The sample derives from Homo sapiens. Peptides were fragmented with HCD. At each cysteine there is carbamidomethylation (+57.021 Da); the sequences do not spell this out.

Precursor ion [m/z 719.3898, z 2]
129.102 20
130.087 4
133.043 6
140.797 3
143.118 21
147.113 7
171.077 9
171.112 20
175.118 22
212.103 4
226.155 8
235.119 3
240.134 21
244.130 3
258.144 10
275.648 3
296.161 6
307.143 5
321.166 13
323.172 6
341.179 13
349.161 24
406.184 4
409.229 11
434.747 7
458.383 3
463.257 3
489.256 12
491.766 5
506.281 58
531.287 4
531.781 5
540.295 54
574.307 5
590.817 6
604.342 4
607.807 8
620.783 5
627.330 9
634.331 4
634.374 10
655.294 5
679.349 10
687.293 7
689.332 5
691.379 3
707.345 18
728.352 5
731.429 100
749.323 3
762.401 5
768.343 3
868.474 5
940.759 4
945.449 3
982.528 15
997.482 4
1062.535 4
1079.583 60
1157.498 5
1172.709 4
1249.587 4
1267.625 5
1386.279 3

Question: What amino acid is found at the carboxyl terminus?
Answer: R = arginine.

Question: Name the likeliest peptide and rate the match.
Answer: GLSTPGGHPKPPHR
Confidence: 99%

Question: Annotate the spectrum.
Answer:
  143.118 a_2
  171.112 b_2
  175.118 y_1
  212.103 internal-PGG
  226.155 internal-PK
  235.119 internal-HP
  240.134 b_3-H2O
  258.144 b_3
  341.179 b_4-H2O
  349.161 internal-PGGH
  409.229 y_3
  434.747 y_7^2+
  463.257 y_8^2+
  489.256 y_4-NH3
  491.766 y_9^2+
  506.281 y_4
  531.781 y_10-NH3^2+
  540.295 y_10^2+
  574.307 internal-PGGHPK
  590.817 y_11^2+
  634.331 y_12^2+
  634.374 y_5
  679.349 a_8
  689.332 b_8-H2O
  707.345 b_8
  731.429 y_6
  982.528 y_9
  1079.583 y_10

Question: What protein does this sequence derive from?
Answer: Splicing factor, proline- and glutamine-rich (SFPQ, P23246), residues 223 to 236.

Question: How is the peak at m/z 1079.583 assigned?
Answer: m/z 1079.583, ion y_10, the last 10 residues (PGGHPKPPHR), charge 1+.

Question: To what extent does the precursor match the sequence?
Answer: Calc. m/z 719.3891, error +1.0 ppm.

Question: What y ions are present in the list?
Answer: y1, y3, y4, y5, y6, y7, y8, y9, y10, y11 and y12.